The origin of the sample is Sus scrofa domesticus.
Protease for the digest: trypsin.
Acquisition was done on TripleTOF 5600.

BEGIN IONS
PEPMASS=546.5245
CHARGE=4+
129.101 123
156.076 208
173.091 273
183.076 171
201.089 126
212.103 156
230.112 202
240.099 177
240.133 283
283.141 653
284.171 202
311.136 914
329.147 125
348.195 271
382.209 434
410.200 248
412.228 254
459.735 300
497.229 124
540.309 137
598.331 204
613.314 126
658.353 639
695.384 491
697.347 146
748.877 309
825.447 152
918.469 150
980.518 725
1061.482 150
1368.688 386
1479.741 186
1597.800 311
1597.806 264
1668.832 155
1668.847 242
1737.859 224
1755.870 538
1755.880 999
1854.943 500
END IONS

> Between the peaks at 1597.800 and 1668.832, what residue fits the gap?
The gap comes to 71.032. The residue that fits is alanine (A), residue mass 71.037.

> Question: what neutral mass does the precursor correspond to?
From (m/z − 1.00728) × 4 we get 2182.069 Da.

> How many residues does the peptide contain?
Length: 21 residues.

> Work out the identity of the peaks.
156.076: y1, 284.171: y2, 412.228: y3, 598.331: y5, 695.384: y6, 348.195: y6(2+), 980.518: y9, 1368.688: y12, 748.877: y13(2+), 1597.800: y14, 1668.832: y15, 1755.870: y16, 1854.943: y17, 201.089: b2, 329.147: b4, 1479.741: y13-17, 1737.859: y16-18, 183.076: b2-18, 240.099: b3-18, 311.136: b4-18, 410.200: b5-18, 497.229: b6-18, 173.091: a2, 230.112: a3

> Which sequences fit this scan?
* EAGAVSATQMEKPTSPSVQKH	0.99

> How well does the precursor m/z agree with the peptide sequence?
The mass error is 0.0 ppm, as the calculated m/z is 546.5245.

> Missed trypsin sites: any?
Missed after K20; count 1.

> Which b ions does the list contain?
b2 and b4.

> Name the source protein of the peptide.
Membrane cofactor protein (LOC100736569, A0A8D1VQH9), residues 408 to 428.